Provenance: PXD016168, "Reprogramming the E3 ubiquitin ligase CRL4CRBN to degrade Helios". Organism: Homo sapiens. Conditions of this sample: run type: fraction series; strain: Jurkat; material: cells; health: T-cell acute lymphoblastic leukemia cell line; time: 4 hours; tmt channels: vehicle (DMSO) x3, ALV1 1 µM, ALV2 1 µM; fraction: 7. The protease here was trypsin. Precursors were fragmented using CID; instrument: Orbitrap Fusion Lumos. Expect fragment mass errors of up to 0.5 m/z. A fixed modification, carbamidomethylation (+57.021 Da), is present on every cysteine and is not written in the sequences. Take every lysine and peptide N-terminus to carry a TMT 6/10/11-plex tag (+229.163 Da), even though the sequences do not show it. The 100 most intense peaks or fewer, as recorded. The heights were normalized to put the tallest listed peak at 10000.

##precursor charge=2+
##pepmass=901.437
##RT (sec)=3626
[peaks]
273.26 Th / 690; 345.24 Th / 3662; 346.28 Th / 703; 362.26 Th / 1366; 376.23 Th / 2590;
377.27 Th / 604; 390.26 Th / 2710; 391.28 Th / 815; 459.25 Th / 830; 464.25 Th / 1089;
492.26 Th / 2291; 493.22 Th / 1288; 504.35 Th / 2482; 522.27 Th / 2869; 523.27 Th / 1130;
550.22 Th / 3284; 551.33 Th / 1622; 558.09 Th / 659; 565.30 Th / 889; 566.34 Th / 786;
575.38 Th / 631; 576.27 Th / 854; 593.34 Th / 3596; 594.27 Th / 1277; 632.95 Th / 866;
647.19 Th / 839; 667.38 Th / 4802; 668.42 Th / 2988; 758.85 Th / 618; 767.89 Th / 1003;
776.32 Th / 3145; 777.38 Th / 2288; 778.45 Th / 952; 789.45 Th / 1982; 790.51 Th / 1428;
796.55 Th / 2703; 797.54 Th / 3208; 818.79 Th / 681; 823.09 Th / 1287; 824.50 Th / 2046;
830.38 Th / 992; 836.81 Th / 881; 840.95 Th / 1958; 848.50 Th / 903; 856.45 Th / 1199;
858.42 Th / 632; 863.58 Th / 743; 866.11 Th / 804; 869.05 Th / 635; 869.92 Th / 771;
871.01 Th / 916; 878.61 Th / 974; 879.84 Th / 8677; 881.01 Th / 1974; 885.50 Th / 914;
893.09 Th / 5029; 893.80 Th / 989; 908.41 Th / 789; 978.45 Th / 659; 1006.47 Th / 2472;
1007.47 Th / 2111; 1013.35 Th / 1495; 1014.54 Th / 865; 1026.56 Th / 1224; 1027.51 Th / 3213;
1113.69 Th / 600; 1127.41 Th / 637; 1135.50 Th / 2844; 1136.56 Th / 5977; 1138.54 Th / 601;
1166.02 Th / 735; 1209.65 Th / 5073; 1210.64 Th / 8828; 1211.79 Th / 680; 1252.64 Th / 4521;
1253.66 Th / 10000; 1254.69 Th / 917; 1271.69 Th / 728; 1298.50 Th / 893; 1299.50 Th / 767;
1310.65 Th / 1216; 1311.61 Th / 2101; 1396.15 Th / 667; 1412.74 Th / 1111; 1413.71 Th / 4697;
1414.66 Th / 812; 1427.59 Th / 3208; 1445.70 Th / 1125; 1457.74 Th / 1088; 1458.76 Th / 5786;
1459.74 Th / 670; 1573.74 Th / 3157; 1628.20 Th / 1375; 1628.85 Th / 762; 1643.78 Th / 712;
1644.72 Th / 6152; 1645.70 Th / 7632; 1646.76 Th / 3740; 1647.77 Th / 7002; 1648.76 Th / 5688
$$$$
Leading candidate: CCPEMVEYQK, 99%
Modified residues: only the fixed ones; Molecular formula: C71[13C]8H126N16[15N]2O23S3; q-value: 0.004; Protein's organism: Homo sapiens; Measured neutral mass: 1800.859 Da; Order not fixed by the main ion series: M5-V6
Peak assignments: 362.26 (a1); 376.23 (y1); 377.27 (y1 isotope); 390.26 (b1); 391.28 (b1 isotope); 504.35 (y2); 522.27 (a2); 550.22 (b2); 647.19 (b3); 667.38 (y3); 776.32 (b4); 796.55 (y4); 978.45 (a6); 1006.47 (b6); 1026.56 (y6); 1135.50 (b7); 1138.54 (y7-NH3); 1252.64 (y8); 1298.50 (b8); 1299.50 (b8 isotope); 1412.74 (y9)